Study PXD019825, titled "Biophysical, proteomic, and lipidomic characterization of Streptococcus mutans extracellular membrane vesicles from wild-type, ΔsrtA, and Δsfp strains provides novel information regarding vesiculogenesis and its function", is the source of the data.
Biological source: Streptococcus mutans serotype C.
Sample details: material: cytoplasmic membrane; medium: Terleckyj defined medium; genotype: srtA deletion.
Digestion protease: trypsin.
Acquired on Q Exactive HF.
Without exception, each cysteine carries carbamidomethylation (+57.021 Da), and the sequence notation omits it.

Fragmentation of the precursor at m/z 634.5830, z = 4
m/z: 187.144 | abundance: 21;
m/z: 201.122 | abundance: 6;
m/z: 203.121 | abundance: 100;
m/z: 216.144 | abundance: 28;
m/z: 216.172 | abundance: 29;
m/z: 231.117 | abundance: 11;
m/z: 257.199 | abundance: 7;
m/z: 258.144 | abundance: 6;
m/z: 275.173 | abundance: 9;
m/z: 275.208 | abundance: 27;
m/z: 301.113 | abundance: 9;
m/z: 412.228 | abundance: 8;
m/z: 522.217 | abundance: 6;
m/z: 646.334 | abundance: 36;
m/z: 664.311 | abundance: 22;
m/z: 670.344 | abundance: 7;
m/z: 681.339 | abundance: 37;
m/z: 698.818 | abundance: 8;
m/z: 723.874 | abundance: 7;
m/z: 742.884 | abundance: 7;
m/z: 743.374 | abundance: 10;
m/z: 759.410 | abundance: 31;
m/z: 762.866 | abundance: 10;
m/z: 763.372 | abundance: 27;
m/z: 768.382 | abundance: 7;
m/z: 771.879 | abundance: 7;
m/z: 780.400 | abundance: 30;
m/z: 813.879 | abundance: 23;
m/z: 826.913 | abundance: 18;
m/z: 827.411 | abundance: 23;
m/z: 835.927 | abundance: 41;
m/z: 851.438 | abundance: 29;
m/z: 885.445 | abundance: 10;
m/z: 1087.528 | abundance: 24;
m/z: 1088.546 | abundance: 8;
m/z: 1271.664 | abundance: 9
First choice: KFFSGNVAINGEALDNVISFHQK (prob. 90%)
PTMs: none; Intensity explained: 51%; Backbone bonds with an ion: 8 of 22; From protein: Aminopeptidase (IGS65_002615, A0AAX1K4D9); Residues whose order the peaks leave open: K1-N6, I9-E12, A13-V17, S19-F20, Q22-K23
Labelled peaks:
201.122 IS internal
203.121 b3-H2O(2+)
258.144 y2-NH3
275.173 y2
301.113 NGE internal
412.228 y3
646.334 y5
664.311 b6-NH3
681.339 b6
759.410 y6
763.372 b7-NH3
780.400 b7
851.438 b8
1271.664 y11